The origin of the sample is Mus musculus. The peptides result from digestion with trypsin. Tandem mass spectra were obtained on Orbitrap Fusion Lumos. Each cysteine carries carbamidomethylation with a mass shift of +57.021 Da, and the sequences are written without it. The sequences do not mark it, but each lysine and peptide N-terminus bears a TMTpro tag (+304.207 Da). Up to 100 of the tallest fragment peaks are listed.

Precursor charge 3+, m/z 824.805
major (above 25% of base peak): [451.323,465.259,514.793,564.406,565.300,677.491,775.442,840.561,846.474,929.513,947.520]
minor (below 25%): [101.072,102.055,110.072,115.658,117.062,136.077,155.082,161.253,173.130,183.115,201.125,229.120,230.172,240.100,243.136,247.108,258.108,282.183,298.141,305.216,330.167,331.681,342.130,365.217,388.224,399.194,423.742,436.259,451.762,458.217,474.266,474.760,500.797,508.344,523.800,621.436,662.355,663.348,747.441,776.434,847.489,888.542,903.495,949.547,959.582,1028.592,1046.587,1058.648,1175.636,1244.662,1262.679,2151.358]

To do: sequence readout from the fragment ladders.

A neutral mass of 2471.393 Da follows from the precursor at m/z 824.805 with charge 3+.

y series read C-terminus first; origin at water plus a proton (19.018):
y1 451.323: +432.305 = K(+304.21)
y2 564.406: +113.083 = L/I
y3 677.491: +113.085 = L/I
y4 840.561: +163.070 = Y
Difference between MH+ and the last y ion: 1631.84 = a gap, not read here

b series, N-terminal residue first, counted from a proton (1.007):
b1 436.259: +435.252 = M with the terminal +304.21
b2 565.300: +129.041 = E
b3 662.355: +97.055 = P
b4 775.442: +113.087 = L/I
b5 846.474: +71.032 = A
b6 947.520: +101.046 = T
b7 1046.587: +99.067 = V
b8 1175.636: +129.049 = E
b9 1262.679: +87.043 = S

Joining the ladders at b 1262.679 and y 840.561: 370.17 = a gap, not read here

Reading, N- to C-terminus: MEPLATVES<gap 370.17>YLLK (unresolved stretches are given as masses). Each L may be isoleucine.

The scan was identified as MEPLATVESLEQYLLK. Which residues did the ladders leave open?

The gap of 370.17 is LEQ, calculated 370.185.
The peptide's calculated mass is 2471.384 Da.

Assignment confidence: 99%
Peak assignments:
- y1, 451.323
- y2, 564.406
- b2, 565.300
- b5, 846.474
- b4, 775.442
- b6-H2O, 929.513
- b6, 947.520
- y3, 677.491
- y4, 840.561
- int TV, 201.125
- int TV-CO, 173.130
- b1, 436.259
- b9-H2O, 1244.662
- immonium Y, 136.077
- b7, 1046.587
- b3, 662.355
- b8, 1175.636
- intact tag, 305.216
- int TVE, 330.167
- a4, 747.441
- b7-H2O, 1028.592
- int VE, 229.120
- b9, 1262.679
- int LE, 243.136
- int EQ-H2O, 240.100
- immonium Q, 101.072
- int EQ, 258.108
- immonium E, 102.055
- int TV-H2O, 183.115
- int PLA, 282.183